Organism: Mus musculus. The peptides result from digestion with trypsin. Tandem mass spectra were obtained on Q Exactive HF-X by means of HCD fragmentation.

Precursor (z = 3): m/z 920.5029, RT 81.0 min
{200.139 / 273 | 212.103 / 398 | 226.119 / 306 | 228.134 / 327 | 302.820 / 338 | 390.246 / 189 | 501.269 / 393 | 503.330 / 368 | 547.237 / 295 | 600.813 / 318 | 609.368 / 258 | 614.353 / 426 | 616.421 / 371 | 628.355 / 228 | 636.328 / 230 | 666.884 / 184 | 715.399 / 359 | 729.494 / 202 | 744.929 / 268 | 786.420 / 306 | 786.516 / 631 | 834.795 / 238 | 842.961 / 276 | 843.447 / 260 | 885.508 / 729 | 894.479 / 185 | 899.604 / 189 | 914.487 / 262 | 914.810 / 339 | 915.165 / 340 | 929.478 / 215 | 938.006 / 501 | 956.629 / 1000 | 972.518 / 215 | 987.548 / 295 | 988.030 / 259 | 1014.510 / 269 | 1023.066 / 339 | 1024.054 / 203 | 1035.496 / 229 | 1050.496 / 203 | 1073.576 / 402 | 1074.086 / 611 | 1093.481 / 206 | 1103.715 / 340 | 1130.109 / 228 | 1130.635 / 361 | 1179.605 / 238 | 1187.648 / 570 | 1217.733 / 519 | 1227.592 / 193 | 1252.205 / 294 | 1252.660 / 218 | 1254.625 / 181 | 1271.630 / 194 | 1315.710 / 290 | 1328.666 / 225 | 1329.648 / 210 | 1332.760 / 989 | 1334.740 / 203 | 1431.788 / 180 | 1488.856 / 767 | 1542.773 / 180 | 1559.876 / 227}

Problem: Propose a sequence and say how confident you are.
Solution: TGVKDLTAVSNNAGVDNFGLGLLLRSK (99%)

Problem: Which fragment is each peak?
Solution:
228.134	int(AGV)
390.246	y3
501.269	b5
503.330	y4
600.813	b12++
609.368	y11++
614.353	b6
616.421	y5
636.328	b13++
666.884	y12++
715.399	b7
729.494	y6
744.929	y14++
786.420	b8
786.516	y7
834.795	y24+++
885.508	b9
894.479	y17++
899.604	y8
914.487	precursor-H2O+++
929.478	y18-NH3++
938.006	y18++
956.629	y9
972.518	b10
987.548	y19++
1023.066	y20++
1073.576	y21++
1074.086	y21++ isotope
1103.715	y10
1130.109	y22++
1187.648	y23++
1217.733	y11
1254.625	b13-NH3
1328.666	b14
1332.760	y12
1488.856	y14
1542.773	b16
1559.876	y15